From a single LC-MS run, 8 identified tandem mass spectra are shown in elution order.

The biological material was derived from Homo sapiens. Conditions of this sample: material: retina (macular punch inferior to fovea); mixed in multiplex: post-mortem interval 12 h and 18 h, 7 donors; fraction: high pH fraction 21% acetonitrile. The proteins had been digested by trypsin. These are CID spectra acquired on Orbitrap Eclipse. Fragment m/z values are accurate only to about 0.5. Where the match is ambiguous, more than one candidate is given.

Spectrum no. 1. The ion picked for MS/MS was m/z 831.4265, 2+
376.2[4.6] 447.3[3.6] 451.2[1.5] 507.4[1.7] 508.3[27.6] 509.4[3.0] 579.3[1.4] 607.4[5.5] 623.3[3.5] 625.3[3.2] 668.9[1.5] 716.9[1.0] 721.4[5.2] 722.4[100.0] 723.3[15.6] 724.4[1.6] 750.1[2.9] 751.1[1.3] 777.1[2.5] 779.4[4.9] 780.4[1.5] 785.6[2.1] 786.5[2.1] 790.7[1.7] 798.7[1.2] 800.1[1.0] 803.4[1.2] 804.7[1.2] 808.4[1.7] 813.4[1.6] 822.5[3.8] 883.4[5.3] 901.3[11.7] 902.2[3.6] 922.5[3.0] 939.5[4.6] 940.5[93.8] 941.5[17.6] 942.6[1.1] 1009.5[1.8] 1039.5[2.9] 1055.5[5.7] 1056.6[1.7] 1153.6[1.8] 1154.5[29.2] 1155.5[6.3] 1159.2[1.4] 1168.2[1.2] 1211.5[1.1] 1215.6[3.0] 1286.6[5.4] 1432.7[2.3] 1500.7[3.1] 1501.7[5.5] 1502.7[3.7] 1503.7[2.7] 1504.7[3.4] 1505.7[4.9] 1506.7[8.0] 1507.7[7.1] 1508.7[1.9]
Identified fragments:
| m/z | ion |
|---|---|
| 722.4 | b4 |
| 940.5 | y6 |
| 1154.5 | b8 |
| 508.3 | y2 |
| 941.5 | y6 M+1 |
| 723.3 | b4 M+1 |
| 1155.5 | b8 M+1 |
| 1055.5 | y7 |
| 607.4 | b3 |
| 1286.6 | y9 |
| 883.4 | y5 |
| 779.4 | b5 |
| 376.2 | b1 |
| 822.5 | precursor-18(2+) |
| 447.3 | b2 |
| 623.3 | y3 |
| 1215.6 | y8 |
| 922.5 | y6-18 |
| 509.4 | y2 M+1 |
| 1039.5 | b7 |
| 786.5 | y4 |
| 1056.6 | y7 M+1 |
| 780.4 | b5 M+1 |
| 579.3 | a3 |
Proposed peptide: (tmtpro)-AAC(cam)N(deam)GPYDGK(tmtpro)
Confidence: 0.99
Not ruled out: none
Mass error: +0.5 ppm; Intensity explained: 77%

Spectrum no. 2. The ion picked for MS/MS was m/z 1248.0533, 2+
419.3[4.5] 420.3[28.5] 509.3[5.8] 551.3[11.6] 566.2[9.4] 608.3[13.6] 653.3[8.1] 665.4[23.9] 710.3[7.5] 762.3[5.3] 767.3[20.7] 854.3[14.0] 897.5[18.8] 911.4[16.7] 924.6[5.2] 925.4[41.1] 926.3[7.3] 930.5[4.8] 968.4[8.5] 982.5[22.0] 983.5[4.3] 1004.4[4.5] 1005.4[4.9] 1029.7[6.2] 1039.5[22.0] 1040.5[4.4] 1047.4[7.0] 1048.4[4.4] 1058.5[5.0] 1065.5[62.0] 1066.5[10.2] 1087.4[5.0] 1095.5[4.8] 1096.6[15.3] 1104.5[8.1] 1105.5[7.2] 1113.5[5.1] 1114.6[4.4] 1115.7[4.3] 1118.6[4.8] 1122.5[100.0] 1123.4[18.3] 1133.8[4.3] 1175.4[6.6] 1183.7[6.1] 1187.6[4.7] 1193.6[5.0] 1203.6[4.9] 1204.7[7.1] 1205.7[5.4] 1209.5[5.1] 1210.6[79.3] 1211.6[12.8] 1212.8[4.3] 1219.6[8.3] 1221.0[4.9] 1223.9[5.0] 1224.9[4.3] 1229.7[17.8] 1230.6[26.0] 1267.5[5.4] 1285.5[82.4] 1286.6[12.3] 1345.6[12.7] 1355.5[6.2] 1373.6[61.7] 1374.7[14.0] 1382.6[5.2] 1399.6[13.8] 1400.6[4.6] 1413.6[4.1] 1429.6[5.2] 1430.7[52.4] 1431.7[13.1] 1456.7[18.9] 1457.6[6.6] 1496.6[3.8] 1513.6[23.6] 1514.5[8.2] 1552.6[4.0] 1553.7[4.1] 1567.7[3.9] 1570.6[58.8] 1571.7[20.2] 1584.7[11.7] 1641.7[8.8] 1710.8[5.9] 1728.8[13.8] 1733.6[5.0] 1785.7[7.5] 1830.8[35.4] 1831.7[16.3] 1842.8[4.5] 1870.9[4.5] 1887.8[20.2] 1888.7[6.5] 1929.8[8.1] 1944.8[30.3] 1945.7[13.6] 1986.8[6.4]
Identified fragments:
| m/z | ion |
|---|---|
| 1122.5 | y14 |
| 1285.5 | y15 |
| 1210.6 | b10 |
| 1065.5 | y13 |
| 1373.6 | b11 |
| 1570.6 | y19 |
| 1430.7 | b12 |
| 925.4 | b6 |
| 1830.8 | y21 |
| 1944.8 | y23 |
| 420.3 | b1 |
| 665.4 | b4 |
| 1513.6 | y18 |
| 1039.5 | b8 |
| 982.5 | b7 |
| 767.3 | y9 |
| 1887.8 | y22 |
| 1571.7 | y19 M+1 |
| 1456.7 | y17 |
| 897.5 | a6 |
| 1123.4 | y14 M+1 |
| 911.4 | y11 |
| 1831.7 | y21 M+1 |
| 1096.6 | b9 |
| 1374.7 | b11 M+1 |
| 854.3 | y10 |
| 1728.8 | b16 |
| 1399.6 | y16 |
| 1945.7 | y23 M+1 |
| 608.3 | b3 |
| 1431.7 | b12 M+1 |
| 1211.6 | b10 M+1 |
| 1345.6 | a11 |
| 1286.6 | y15 M+1 |
| 1584.7 | b14 |
| 551.3 | b2 |
| 1066.5 | y13 M+1 |
| 566.2 | y6 |
| 1641.7 | b15 |
| 968.4 | y12 |
| 1514.5 | y18 M+1 |
| 1104.5 | y14-18 |
| 653.3 | y7 |
| 1929.8 | b19 |
| 1785.7 | b17 |
| 710.3 | y8 |
| 926.3 | b6 M+1 |
| 1047.4 | y13-18 |
| 1457.6 | y17 M+1 |
| 1888.7 | y22 M+1 |
| 1986.8 | b20 |
| 1355.5 | b11-18 |
| 1710.8 | b16-18 |
| 509.3 | y5 |
| 1267.5 | y15-18 |
| 762.3 | b5 |
| 1382.6 | y16-17 |
| 1193.6 | b10-17 |
| 1733.6 | y20 |
| 1400.6 | y16 M+1 |
| 1842.8 | b18 |
| 1870.9 | y22-17 |
| 1040.5 | b8 M+1 |
| 983.5 | b7 M+1 |
| 1413.6 | b12-17 |
| 1552.6 | y19-18 |
| 1567.7 | b14-17 |
| 1496.6 | y18-17 |
Proposed peptide: (tmtpro)-N(deam)MGGPYGGGNYGPGGSGGSGGYGGR
Confidence: 0.98
Not ruled out: none
Mass error: +1.1 ppm; Intensity explained: 86%

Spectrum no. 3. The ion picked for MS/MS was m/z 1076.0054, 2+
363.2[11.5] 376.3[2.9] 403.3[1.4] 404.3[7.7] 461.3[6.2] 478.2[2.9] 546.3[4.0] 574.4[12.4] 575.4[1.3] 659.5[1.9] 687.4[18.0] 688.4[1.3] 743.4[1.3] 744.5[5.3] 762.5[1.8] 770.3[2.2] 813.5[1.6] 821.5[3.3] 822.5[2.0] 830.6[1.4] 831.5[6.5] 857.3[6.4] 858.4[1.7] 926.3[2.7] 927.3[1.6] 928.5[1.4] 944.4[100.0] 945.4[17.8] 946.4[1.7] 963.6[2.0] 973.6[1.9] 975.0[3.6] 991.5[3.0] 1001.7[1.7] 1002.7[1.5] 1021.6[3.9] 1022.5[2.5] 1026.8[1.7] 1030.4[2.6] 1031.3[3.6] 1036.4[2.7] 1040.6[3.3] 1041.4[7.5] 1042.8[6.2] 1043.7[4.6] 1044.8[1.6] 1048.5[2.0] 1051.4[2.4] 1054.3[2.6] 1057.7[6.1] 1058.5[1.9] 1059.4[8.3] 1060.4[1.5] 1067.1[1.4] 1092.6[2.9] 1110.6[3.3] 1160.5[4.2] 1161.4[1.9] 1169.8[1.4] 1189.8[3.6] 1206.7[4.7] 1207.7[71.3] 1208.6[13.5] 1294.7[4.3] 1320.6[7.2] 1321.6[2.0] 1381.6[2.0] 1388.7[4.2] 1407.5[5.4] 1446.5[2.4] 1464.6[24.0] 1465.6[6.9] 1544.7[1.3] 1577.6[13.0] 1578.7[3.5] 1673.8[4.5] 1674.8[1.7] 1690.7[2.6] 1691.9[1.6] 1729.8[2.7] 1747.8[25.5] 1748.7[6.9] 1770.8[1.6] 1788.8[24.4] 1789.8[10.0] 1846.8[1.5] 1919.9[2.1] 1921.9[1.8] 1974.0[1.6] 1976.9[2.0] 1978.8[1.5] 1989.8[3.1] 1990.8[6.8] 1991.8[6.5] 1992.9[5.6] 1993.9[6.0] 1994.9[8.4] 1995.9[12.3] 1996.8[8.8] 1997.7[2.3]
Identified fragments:
| m/z | ion |
|---|---|
| 944.4 | y8 |
| 1207.7 | b9 |
| 1747.8 | y16 |
| 1788.8 | b14 |
| 1464.6 | y13 |
| 687.4 | b4 |
| 945.4 | y8 M+1 |
| 1208.6 | b9 M+1 |
| 1577.6 | y14 |
| 574.4 | b3 |
| 363.2 | y3 |
| 1789.8 | b14 M+1 |
| 1059.4 | y9 |
| 404.3 | b1 |
| 1041.4 | y9-18 |
| 1320.6 | y11 |
| 1748.7 | y16 M+1 |
| 1465.6 | y13 M+1 |
| 831.5 | b6 |
| 857.3 | y7 |
| 461.3 | b2 |
| 1407.5 | y12 |
| 744.5 | b5 |
| 1673.8 | b13 |
| 1294.7 | b10 |
| 1160.5 | y10 |
| 546.3 | a3 |
| 1189.8 | b9-18 |
| 1578.7 | y14 M+1 |
| 991.5 | b7 |
| 1092.6 | b8 |
| 478.2 | y4 |
| 376.3 | a1 |
| 1729.8 | y16-18 |
| 926.3 | y8-18 |
| 1690.7 | y15 |
| 1446.5 | y13-18 |
| 770.3 | y6 |
| 1919.9 | b15 |
| 1976.9 | b16 |
| 1381.6 | b11 |
| 963.6 | a7 |
| 1321.6 | y11 M+1 |
| 1161.4 | y10 M+1 |
| 973.6 | b7-18 |
| 1674.8 | b13 M+1 |
| 858.4 | y7 M+1 |
| 1691.9 | y15 M+1 |
| 1060.4 | y9 M+1 |
| 688.4 | b4 M+1 |
| 575.4 | b3 M+1 |
Proposed peptide: (tmtpro)-VGLIGSC(cam)TN(deam)SSYEDMGR
Confidence: 0.99
Not ruled out: none
Mass error: +0.8 ppm; Intensity explained: 76%

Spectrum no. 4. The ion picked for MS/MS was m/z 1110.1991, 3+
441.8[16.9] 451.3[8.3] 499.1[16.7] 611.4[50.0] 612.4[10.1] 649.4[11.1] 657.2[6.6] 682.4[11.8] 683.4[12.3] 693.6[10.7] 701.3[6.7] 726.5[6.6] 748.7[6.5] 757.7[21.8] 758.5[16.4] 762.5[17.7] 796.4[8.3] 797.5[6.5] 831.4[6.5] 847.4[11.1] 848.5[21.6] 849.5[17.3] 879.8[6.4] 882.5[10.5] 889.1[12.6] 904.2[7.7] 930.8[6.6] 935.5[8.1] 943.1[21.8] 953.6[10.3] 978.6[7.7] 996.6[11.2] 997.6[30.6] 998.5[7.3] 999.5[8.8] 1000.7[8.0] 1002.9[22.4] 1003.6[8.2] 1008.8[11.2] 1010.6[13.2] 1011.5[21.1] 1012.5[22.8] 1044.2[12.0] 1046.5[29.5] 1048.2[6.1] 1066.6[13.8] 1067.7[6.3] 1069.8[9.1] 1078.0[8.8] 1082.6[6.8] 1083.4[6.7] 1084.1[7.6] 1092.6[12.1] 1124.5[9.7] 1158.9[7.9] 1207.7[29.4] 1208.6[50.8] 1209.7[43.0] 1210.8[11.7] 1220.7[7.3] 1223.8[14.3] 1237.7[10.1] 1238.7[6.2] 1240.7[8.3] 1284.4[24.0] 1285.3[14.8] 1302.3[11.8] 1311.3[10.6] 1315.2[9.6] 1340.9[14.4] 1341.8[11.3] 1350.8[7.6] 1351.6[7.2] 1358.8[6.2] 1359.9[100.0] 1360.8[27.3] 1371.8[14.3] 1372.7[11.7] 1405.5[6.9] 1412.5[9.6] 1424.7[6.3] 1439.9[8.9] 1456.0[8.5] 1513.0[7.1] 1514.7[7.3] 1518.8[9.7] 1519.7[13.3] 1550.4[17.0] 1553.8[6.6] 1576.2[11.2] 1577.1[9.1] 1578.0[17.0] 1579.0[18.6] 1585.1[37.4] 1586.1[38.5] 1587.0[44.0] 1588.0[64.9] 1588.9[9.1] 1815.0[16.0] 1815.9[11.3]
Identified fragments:
| m/z | ion |
|---|---|
| 1359.9 | b21(2+) |
| 611.4 | y2 |
| 997.6 | y5 |
| 1046.5 | y15(2+) |
| 1284.4 | y19(2+) or y8 |
| 762.5 | b4 |
| 441.8 | y4(2+) |
| 1815.0 | b13 |
| 1340.9 | y20(2+) |
| 889.1 | y12(2+) |
| 1302.3 | b20(2+) |
| 1815.9 | b13 M+1 |
| 996.6 | b6 |
| 649.4 | b3 |
| 693.6 | y9(2+) |
| 882.5 | y4 |
| 953.6 | y13(2+) |
| 612.4 | y2 M+1 |
| 1237.7 | b8 |
| 1124.5 | b7 |
| 1439.9 | b22(2+) |
| 1456.0 | y22(2+) |
| 451.3 | y1 |
| 1240.7 | y18(2+) |
| 978.6 | b6-18 |
| 1350.8 | b21-18(2+) |
| 1514.7 | y10 |
| 1220.7 | b8-17 |
| 998.5 | y5 M+1 |
| 726.5 | y3 |
| 831.4 | b5-18 |
| 879.8 | y12-18(2+) |
| 1238.7 | b8 M+1 |
Proposed peptide: (tmtpro)-NTEISFQLGEEFDETTADDRN(deam)C(cam)K(tmtpro)
Confidence: 0.99
Not ruled out: none
Mass error: +1.7 ppm; Intensity explained: 34%

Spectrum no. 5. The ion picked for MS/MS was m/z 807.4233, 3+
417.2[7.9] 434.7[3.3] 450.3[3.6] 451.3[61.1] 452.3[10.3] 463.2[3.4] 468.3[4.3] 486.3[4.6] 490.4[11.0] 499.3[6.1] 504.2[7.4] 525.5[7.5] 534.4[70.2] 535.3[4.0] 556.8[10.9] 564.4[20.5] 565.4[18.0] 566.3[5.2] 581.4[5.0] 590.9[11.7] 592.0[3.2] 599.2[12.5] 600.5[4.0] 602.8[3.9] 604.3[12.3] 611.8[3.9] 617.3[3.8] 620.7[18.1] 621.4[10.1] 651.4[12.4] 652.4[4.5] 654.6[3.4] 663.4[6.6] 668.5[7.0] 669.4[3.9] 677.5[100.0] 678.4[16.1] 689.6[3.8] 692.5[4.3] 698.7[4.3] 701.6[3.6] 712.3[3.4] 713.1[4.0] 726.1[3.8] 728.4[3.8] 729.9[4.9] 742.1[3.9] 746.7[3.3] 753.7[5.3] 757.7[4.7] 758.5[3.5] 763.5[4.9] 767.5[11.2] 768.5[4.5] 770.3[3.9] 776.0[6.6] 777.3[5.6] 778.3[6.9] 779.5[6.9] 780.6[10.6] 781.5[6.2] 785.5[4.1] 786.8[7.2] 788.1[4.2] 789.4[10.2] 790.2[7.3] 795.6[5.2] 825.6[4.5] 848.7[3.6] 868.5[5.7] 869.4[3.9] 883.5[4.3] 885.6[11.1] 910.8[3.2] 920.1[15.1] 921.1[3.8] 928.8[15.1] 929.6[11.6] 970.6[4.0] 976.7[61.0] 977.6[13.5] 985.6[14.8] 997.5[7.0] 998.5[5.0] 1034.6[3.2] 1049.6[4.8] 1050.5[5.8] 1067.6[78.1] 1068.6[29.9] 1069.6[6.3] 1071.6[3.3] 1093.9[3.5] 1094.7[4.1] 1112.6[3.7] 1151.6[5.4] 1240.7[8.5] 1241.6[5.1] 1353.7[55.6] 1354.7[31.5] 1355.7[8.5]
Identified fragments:
| m/z | ion |
|---|---|
| 677.5 | b9(2+) |
| 1067.6 | y7 |
| 534.4 | y7(2+) |
| 451.3 | y1 |
| 976.7 | b15-18(2+) or y15(2+) |
| 1353.7 | b9 |
| 1354.7 | b9 M+1 |
| 1068.6 | y7 M+1 |
| 564.4 | y2 |
| 620.7 | b8(2+) |
| 920.1 | b14-18(2+) |
| 928.8 | b14(2+) |
| 985.6 | b15(2+) |
| 651.4 | y3 |
| 590.9 | y8(2+) |
| 767.5 | b4 |
| 885.6 | b13(2+) |
| 556.8 | b7(2+) |
| 780.6 | y4 |
| 452.3 | y1 M+1 |
| 1240.7 | b8 |
| 997.5 | b6 |
| 781.5 | y4 M+1 |
| 868.5 | b5 |
| 1241.6 | b8 M+1 |
| 998.5 | b6 M+1 |
| 1049.6 | y7-18 |
| 768.5 | b4 M+1 |
| 652.4 | y3 M+1 |
| 883.5 | y5 |
| 468.3 | b1 |
| 970.6 | y6 |
| 869.4 | b5 M+1 |
| 1112.6 | b7 |
Proposed peptide: (tmtpro)-YADLTEDQLPSCESLK(tmtpro)
Confidence: 0.99
Not ruled out: none
Mass error: +1.8 ppm; Intensity explained: 65%

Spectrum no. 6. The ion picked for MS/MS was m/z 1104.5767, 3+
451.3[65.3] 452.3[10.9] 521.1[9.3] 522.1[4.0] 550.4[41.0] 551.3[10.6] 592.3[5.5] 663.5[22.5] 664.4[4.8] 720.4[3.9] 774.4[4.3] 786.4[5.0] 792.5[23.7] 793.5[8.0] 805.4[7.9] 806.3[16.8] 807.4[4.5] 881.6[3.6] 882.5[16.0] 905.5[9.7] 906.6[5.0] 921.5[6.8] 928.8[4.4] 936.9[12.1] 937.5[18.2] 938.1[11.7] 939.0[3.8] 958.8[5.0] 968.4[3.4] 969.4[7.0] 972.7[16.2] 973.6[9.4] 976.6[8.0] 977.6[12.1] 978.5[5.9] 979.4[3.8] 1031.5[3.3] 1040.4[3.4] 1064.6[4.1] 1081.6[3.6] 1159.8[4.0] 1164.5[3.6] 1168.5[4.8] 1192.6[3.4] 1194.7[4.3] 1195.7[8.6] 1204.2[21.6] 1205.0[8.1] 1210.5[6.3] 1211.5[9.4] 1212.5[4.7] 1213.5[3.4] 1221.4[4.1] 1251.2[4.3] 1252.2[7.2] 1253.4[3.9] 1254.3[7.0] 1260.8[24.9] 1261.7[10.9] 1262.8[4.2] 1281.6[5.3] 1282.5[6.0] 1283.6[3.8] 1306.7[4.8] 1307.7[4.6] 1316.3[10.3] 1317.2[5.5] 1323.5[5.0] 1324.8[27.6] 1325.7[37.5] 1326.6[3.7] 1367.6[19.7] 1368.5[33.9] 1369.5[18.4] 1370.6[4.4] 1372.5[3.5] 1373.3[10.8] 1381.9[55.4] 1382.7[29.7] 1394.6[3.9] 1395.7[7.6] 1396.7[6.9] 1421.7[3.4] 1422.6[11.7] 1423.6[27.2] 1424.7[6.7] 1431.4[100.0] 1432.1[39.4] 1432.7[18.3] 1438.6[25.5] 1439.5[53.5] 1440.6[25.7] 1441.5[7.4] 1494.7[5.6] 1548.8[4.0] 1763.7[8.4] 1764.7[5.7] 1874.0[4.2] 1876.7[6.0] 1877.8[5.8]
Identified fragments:
| m/z | ion |
|---|---|
| 1431.4 | b25(2+) |
| 451.3 | y1 |
| 1381.9 | b24(2+) |
| 1439.5 | b12 |
| 550.4 | y2 |
| 1368.5 | b11 |
| 1440.6 | b12 M+1 |
| 1260.8 | b22(2+) |
| 792.5 | y4 |
| 663.5 | y3 |
| 1204.2 | b21(2+) |
| 1369.5 | b11 M+1 |
| 937.5 | y14(2+) |
| 806.3 | b5 |
| 972.7 | y15(2+) |
| 882.5 | b15(2+) |
| 1422.6 | b12-17 |
| 452.3 | y1 M+1 |
| 551.3 | y2 M+1 |
| 1316.3 | b23-18(2+) |
| 905.5 | y5 |
| 1763.7 | b15 |
| 976.6 | y6 |
| 793.5 | y4 M+1 |
| 1764.7 | b15 M+1 |
| 592.3 | b3 |
| 906.6 | y5 M+1 |
| 1306.7 | y9 |
| 1168.5 | b20(2+) |
| 664.4 | y3 M+1 |
| 1307.7 | y9 M+1 |
| 807.4 | b5 M+1 |
| 1221.4 | b10 |
| 1548.8 | y11 |
| 1164.5 | b9 |
| 1421.7 | b12-18 |
Proposed peptide: (tmtpro)-DATN(deam)VGDEGGFAPNILENSEALELVK(tmtpro)
Confidence: 0.90
Not ruled out: none
Mass error: +0.5 ppm; Intensity explained: 55%

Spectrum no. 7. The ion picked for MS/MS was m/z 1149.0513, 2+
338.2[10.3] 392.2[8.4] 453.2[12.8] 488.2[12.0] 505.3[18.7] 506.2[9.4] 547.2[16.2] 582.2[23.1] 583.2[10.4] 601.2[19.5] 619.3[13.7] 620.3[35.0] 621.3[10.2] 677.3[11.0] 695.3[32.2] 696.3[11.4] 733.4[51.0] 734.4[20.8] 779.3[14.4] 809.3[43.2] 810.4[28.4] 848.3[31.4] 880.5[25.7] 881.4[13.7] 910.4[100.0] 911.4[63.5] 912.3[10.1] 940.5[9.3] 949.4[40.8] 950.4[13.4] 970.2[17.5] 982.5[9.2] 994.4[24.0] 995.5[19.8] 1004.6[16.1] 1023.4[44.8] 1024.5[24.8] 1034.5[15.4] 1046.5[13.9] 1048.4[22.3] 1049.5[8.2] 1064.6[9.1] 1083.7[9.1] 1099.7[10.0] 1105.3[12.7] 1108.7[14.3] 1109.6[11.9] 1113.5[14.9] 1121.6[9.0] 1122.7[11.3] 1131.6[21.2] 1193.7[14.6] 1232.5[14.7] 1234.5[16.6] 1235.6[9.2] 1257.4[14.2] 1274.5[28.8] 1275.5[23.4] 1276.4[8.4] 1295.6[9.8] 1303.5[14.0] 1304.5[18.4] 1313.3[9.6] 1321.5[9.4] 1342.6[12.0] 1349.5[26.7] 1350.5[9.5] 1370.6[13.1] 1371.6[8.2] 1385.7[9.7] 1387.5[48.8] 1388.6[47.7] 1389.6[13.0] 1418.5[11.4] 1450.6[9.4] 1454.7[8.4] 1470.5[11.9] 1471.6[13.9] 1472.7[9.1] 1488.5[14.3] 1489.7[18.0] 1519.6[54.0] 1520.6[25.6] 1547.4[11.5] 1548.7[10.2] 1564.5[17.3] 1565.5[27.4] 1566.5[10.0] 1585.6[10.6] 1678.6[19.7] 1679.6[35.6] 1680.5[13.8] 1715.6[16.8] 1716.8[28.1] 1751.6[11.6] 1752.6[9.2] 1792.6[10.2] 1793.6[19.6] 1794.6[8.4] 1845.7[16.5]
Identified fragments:
| m/z | ion |
|---|---|
| 910.4 | y7 |
| 911.4 | y7 M+1 |
| 733.4 | b4 |
| 1387.5 | b9 |
| 1388.6 | b9 M+1 |
| 1023.4 | y8 |
| 809.3 | y6 |
| 620.3 | b3 |
| 695.3 | y5 |
| 1274.5 | b8 |
| 810.4 | y6 M+1 |
| 880.5 | b5 |
| 1024.5 | y8 M+1 |
| 994.4 | b6 |
| 1275.5 | b8 M+1 |
| 582.2 | y4 |
| 734.4 | b4 M+1 |
| 505.3 | b2 |
| 1564.5 | y12 |
| 1303.5 | y10 |
| 1471.6 | b10-17 |
| 881.4 | b5 M+1 |
| 1370.6 | b9-17 |
| 453.2 | y3 |
| 696.3 | y5 M+1 |
| 677.3 | y5-18 |
| 583.2 | y4 M+1 |
| 338.2 | y2 |
| 1792.6 | y14 |
| 621.3 | b3 M+1 |
| 1472.7 | b10-17 M+1 |
| 392.2 | b1 |
| 1371.6 | b9-17 M+1 |
Proposed peptide: (tmtpro)-SLDLFNC(triox)EITNLEDYR
Confidence: 0.90
Not ruled out: none
Mass error: +1.2 ppm; Intensity explained: 45%

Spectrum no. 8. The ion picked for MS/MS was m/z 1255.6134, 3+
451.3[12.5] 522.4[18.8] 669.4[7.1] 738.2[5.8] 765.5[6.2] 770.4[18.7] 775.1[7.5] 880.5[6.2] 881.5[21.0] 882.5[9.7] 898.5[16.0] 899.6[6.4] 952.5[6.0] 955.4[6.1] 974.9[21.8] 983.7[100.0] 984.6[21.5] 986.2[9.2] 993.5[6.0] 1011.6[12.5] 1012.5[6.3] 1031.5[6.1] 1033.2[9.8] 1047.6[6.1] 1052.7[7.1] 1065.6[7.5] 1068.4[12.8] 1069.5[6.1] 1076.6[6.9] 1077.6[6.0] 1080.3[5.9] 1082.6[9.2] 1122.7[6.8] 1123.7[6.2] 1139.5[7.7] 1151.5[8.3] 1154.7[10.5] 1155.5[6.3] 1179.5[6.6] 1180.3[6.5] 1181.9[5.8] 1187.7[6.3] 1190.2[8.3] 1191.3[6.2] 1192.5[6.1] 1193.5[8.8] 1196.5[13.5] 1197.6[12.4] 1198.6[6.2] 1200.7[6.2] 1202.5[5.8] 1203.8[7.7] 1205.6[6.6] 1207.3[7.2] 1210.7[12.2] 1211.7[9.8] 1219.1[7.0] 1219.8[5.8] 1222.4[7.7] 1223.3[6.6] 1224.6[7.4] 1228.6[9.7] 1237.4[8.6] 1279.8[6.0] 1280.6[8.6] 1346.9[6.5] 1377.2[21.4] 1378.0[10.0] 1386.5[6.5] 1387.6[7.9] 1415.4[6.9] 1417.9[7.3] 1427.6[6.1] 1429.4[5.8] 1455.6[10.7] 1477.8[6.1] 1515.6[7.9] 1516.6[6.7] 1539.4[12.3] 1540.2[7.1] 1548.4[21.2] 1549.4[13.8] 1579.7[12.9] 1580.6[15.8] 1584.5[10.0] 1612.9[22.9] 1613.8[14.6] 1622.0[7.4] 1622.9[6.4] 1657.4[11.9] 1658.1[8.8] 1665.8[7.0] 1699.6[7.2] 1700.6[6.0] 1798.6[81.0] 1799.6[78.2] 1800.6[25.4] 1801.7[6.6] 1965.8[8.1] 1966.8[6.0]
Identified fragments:
| m/z | ion |
|---|---|
| 983.7 | y15(2+) |
| 1798.6 | b13 |
| 1799.6 | b13 M+1 |
| 1377.2 | b22(2+) |
| 1548.4 | b25(2+) |
| 881.5 | y5-17 |
| 522.4 | y2 |
| 770.4 | y4 |
| 898.5 | y5 |
| 1068.4 | b7 |
| 451.3 | y1 |
| 1011.6 | y6 |
| 1539.4 | b25-18(2+) |
| 1210.7 | y8 |
| 1657.4 | b27(2+) |
| 1455.6 | b10 |
| 1154.7 | b18-18(2+) or y18(2+) |
| 1584.5 | b11 |
| 1033.2 | y16(2+) |
| 1211.7 | y8 M+1 |
| 882.5 | y5-17 M+1 |
| 1082.6 | y7 |
| 1065.6 | y7-17 |
| 1699.6 | b12 |
| 669.4 | y3 |
| 1665.8 | y27(2+) |
| 1179.5 | b8-18 |
| 899.6 | y5 M+1 |
| 1012.5 | y6 M+1 |
| 765.5 | b4 |
| 880.5 | y5-18 |
| 1427.6 | a10 |
| 1069.5 | b7 M+1 |
| 993.5 | y6-18 |
| 1700.6 | b12 M+1 |
| 1219.8 | y19(2+) |
Proposed peptide: (tmtpro)-ESPFSSEEEEEDVPLDSDVEQALQTFAK(tmtpro) picked at isotope +1
Confidence: 0.99
Not ruled out: none
Intensity explained: 52%